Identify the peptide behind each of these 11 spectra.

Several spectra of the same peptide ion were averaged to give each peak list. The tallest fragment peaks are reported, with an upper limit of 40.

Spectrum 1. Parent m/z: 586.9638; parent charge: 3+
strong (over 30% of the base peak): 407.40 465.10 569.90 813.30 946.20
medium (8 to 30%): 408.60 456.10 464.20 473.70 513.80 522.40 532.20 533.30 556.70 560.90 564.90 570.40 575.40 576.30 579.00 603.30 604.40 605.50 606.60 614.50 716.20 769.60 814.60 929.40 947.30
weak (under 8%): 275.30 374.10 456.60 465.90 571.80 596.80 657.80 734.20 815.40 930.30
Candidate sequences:
#1 GTHGTTYGGNPLASAVAGK, probability 90%
Modifications: none
Matched intensity: 62%
Fragment ions: 374.10 is y4, 407.40 is y9(2+), 464.20 is y10(2+), 465.10 is b10-NH3(2+) or b10-H2O(2+), 473.70 is b10(2+), 522.40 is b11(2+), 532.20 is y6, 533.30 is y6+i, 569.90 is b12-H2O(2+), 579.00 is b12(2+), 603.30 is y7 or y13(2+), 614.50 is b13(2+), 657.80 is b14(2+), 716.20 is y8, 813.30 is y9, 946.20 is b10, 947.30 is b10+i

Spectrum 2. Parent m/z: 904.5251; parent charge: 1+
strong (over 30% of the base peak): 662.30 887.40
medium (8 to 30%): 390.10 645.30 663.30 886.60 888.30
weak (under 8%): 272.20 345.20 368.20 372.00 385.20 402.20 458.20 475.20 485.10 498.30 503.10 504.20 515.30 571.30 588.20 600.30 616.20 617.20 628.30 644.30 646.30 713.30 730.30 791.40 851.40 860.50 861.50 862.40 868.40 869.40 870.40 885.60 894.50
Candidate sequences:
#1 LEFIINR, probability 99%
Modifications: none
Matched intensity: 64%
Fragment ions: 390.10 is b3, 515.30 is y4, 645.30 is y5-NH3, 646.30 is y5-NH3+i, 662.30 is y5, 663.30 is y5+i, 887.40 is precursor-NH3

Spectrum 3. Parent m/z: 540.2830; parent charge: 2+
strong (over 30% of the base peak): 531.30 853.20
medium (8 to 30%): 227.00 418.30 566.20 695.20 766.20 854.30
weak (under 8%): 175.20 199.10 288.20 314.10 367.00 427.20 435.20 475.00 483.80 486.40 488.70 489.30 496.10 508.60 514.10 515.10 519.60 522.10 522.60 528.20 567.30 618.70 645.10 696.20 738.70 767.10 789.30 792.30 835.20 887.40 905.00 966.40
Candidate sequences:
#1 ILSAEMM[Oxidation]LR, probability 98%
Modifications: oxidation on M7
Matched intensity: 86%
Fragment ions: 199.10 is a2, 227.00 is b2, 288.20 is y2, 314.10 is b3, 367.00 is b4-H2O, 427.20 is y7(2+), 435.20 is y3, 483.80 is y8(2+), 496.10 is b5-H2O, 514.10 is b5, 515.10 is b5+i, 531.30 is precursor-H2O(2+), 566.20 is y4, 567.30 is y4+i, 645.10 is b6, 695.20 is y5, 696.20 is y5+i, 766.20 is y6, 767.10 is y6+i, 835.20 is y7-H2O, 853.20 is y7, 854.30 is y7+i, 966.40 is y8

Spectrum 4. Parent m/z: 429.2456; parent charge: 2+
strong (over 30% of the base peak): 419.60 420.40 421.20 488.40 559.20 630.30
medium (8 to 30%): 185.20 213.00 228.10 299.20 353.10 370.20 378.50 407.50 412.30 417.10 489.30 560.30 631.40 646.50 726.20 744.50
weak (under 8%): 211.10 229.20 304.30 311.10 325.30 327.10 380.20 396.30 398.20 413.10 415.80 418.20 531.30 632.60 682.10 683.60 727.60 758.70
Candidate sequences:
#1 INAAALER, probability 99%
Modifications: none
Matched intensity: 64%
Fragment ions: 211.10 is b2-NH3, 228.10 is b2, 299.20 is b3, 304.30 is y2, 353.10 is b4-NH3, 370.20 is b4, 417.10 is y3, 418.20 is y3+i, 420.40 is precursor-H2O(2+), 488.40 is y4, 489.30 is y4+i, 559.20 is y5, 560.30 is y5+i, 630.30 is y6, 631.40 is y6+i, 744.50 is y7

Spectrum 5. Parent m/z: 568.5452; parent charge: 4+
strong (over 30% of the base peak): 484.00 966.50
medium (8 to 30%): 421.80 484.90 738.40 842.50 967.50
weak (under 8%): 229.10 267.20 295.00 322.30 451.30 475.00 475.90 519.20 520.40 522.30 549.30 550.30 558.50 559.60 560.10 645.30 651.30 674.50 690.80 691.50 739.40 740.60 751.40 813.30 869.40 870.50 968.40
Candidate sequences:
#1 LIPPSQTFPRPAPMSEAEFR, probability 90%
Modifications: none
Matched intensity: 66%
Fragment ions: 322.30 is y2, 451.30 is y3, 484.00 is y8(2+), 519.20 is y9(2+), 522.30 is y4, 651.30 is y5, 738.40 is y6, 739.40 is y6+i, 869.40 is y7, 870.50 is y7+i, 966.50 is y8, 967.50 is y8+i

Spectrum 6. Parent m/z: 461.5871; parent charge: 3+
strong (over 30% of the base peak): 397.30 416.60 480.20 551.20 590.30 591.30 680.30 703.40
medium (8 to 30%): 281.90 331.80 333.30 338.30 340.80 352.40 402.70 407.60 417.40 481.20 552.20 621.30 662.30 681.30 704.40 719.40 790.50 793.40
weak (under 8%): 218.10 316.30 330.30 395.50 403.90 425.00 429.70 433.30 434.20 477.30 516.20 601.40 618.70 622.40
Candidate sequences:
#1 LHEPLIEAFWK, probability 99%
Modifications: none
Matched intensity: 77%
Fragment ions: 331.80 is y5-H2O(2+), 333.30 is y2, 340.80 is y5(2+), 352.40 is b6(2+), 397.30 is y6(2+), 416.60 is b7(2+), 477.30 is b4, 480.20 is y3, 481.20 is y3+i, 551.20 is y4, 552.20 is y4+i, 590.30 is b5, 591.30 is b5+i, 618.70 is b10(2+), 662.30 is y5-H2O, 680.30 is y5, 681.30 is y5+i, 703.40 is b6, 704.40 is b6+i, 793.40 is y6

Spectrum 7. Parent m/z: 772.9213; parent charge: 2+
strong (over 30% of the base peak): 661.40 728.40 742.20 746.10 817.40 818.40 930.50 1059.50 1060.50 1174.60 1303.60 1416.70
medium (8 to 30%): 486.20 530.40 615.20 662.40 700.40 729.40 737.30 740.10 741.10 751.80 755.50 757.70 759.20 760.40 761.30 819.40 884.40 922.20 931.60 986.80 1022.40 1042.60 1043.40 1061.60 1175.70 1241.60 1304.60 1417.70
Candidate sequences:
#1 KLEDELGVMLLER, probability 99%
Modifications: none
Matched intensity: 72%
Fragment ions: 486.20 is b4, 530.40 is y4 or y9(2+), 615.20 is b5, 661.40 is y5, 662.40 is y5+i, 728.40 is b6, 729.40 is b6+i, 760.40 is y6, 761.30 is y6+i, 817.40 is y7, 818.40 is y7+i, 884.40 is b8, 930.50 is y8, 931.60 is y8+i, 1042.60 is y9-NH3, 1059.50 is y9, 1060.50 is y9+i, 1174.60 is y10, 1175.70 is y10+i, 1241.60 is b11, 1303.60 is y11, 1304.60 is y11+i, 1416.70 is y12, 1417.70 is y12+i

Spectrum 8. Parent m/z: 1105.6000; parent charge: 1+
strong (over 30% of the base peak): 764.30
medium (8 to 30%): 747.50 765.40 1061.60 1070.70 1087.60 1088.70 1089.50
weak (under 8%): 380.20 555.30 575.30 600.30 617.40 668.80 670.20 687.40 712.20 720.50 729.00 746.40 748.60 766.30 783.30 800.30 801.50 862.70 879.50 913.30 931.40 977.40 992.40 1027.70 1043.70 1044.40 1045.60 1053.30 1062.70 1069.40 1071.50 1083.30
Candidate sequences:
#1 LIDFNGGTLR, probability 99%
Modifications: none
Matched intensity: 63%
Fragment ions: 747.50 is y7-NH3, 748.60 is y7-NH3+i, 764.30 is y7, 765.40 is y7+i, 879.50 is y8, 1087.60 is precursor-H2O, 1088.70 is precursor-NH3

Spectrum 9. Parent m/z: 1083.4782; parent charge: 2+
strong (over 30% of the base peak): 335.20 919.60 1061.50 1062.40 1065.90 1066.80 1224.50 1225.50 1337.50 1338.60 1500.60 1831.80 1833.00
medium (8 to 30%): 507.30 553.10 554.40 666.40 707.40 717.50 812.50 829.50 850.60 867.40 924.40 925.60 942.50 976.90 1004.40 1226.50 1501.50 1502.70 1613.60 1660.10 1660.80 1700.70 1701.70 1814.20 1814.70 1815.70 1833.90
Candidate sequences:
#1 LTNHSLYLYGHC[Carbamidomethyl]AEGDC[Carbamidomethyl]R, probability 99%
Modifications: carbamidomethylation on C12 and carbamidomethylation on C17
Matched intensity: 68%
Fragment ions: 335.20 is y2, 507.30 is y4, 666.40 is b6, 707.40 is y6, 812.50 is b7-NH3, 829.50 is b7, 867.40 is y7, 919.60 is y15(2+), 924.40 is b8-H2O, 942.50 is b8, 976.90 is y16(2+), 1004.40 is y8, 1061.50 is y9, 1062.40 is y9+i, 1224.50 is y10, 1225.50 is y10+i, 1337.50 is y11, 1338.60 is y11+i, 1500.60 is y12, 1501.50 is y12+i, 1613.60 is y13, 1700.70 is y14, 1701.70 is y14+i, 1831.80 is b16, 1833.00 is b16+i

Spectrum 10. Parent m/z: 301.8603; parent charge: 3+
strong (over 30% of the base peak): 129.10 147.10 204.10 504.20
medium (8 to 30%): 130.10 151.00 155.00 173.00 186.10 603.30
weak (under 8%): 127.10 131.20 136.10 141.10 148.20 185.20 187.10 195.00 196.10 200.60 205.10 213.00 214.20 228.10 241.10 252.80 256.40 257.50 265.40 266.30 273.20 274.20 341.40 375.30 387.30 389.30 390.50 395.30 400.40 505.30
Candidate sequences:
#1 KVIYVPGK, probability 99%
Modifications: none
Matched intensity: 74%
Fragment ions: 129.10 is y1-H2O, 136.10 is imm. Y, 147.10 is y1, 151.00 is y3(2+), 186.10 is y2-H2O, 200.60 is y4(2+), 204.10 is y2, 228.10 is b2, 341.40 is b3, 400.40 is y4, 504.20 is b4, 505.30 is b4+i, 603.30 is b5

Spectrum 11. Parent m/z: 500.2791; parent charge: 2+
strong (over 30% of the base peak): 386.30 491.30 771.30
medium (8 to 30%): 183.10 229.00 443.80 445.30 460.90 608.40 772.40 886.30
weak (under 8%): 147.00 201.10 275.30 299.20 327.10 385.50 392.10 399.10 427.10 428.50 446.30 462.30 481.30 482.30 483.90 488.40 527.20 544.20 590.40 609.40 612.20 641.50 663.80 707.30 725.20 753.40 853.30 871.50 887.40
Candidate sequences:
#1 LDYYGLKK, probability 99%
Modifications: none
Matched intensity: 83%
Fragment ions: 147.00 is y1, 201.10 is a2, 229.00 is b2, 275.30 is y2, 386.30 is y6(2+), 392.10 is b3, 443.80 is y7(2+), 445.30 is y4, 446.30 is y4+i, 491.30 is precursor-H2O(2+), 527.20 is a4, 608.40 is y5, 609.40 is y5+i, 612.20 is b5, 707.30 is b6-H2O, 725.20 is b6, 771.30 is y6, 772.40 is y6+i, 853.30 is b7, 886.30 is y7, 887.40 is y7+i

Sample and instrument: Organism: Escherichia coli. The data were collected using CID fragmentation. Fragment m/z values are accurate only to about 0.5.